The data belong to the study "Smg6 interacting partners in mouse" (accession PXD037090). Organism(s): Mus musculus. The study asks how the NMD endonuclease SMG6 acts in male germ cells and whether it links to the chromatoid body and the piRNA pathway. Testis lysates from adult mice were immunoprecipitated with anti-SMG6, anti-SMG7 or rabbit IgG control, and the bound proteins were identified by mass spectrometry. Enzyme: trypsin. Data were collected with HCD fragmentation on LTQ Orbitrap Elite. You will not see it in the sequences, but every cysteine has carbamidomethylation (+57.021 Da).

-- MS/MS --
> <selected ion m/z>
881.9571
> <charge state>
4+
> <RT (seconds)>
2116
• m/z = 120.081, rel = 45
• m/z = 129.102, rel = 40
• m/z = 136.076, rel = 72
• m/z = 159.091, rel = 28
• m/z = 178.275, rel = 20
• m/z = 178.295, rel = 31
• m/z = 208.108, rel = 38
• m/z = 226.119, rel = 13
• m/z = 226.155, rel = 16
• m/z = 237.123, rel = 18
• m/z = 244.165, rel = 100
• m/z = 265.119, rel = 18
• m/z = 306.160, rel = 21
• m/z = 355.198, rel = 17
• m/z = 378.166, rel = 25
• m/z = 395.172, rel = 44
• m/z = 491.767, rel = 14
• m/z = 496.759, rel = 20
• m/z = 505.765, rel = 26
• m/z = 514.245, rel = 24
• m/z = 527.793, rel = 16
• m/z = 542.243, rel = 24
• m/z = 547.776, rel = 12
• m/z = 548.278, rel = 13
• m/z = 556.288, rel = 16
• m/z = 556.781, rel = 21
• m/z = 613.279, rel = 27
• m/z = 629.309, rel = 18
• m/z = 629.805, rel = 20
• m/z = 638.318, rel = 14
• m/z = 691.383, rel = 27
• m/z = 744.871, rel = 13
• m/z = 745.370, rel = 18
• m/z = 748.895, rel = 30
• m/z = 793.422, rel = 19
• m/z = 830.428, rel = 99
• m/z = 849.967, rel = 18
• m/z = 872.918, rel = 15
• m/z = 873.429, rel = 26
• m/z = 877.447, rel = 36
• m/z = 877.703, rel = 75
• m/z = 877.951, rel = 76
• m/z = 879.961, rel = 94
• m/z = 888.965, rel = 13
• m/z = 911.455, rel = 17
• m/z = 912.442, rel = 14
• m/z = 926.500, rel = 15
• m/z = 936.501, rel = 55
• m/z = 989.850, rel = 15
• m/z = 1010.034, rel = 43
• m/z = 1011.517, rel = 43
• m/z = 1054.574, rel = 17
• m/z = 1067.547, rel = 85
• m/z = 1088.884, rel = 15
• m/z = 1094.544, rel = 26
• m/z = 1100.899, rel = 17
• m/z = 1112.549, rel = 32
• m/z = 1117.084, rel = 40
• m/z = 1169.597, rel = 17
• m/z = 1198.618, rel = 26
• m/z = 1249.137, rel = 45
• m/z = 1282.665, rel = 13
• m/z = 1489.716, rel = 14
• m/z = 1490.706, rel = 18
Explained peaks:
  244.17 y2
  830.43 y13++
  879.96 y14++
  1067.55 y17++
  877.95 parent-NH3++++ 13C
  877.70 parent-NH3++++
  136.08 imm. Y
  936.50 y15++
  1249.14 y20++
  120.08 imm. F
  395.17 b3-NH3
  1011.52 b9-NH3
  1010.03 y16++
  1117.08 y18++
  129.10 y1-H2O
  208.11 b2-H2O
  877.45 parent-H2O++++
  1112.55 b10-NH3
  748.90 y12++
  159.09 imm. W
  613.28 b5-NH3
  691.38 y11++
  505.77 b9-H2O++
  1094.54 b27+++
  1198.62 y19++
  378.17 internal YVD
  542.24 b4-NH3
  556.78 b10-NH3++
  745.37 b13-H2O++ 13C
  237.12 internal TY-CO
  265.12 internal TY
  355.20 y3-H2O
  911.46 b8-H2O
  1054.57 y8
  1169.60 y9
  527.79 y8++
  556.29 b10-H2O++
  226.16 y2-H2O
  1489.72 b13-NH3
  912.44 b8-NH3
  638.32 b11-NH3++
  744.87 b13-H2O++
  226.12 b2
Ranking:
#1 QPWFAGNKVTYVDFLVYDVLDQHRIFEPK (confidence 0.99)
Formula: C168H242N40O44
Calculated monoisotopic mass: 3523.7929 Da
Precursor error: +1.8 ppm
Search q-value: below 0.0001
Source protein: Glutathione S-transferase Mu 2 (Gstm2, P15626)
Location: 145-173
Protein's organism: Mus musculus
Measured neutral mass: 3523.799 Da
Residues whose order the peaks leave open: Q1-P2, W3-V9, V19-L20, Q22-E27, P28-K29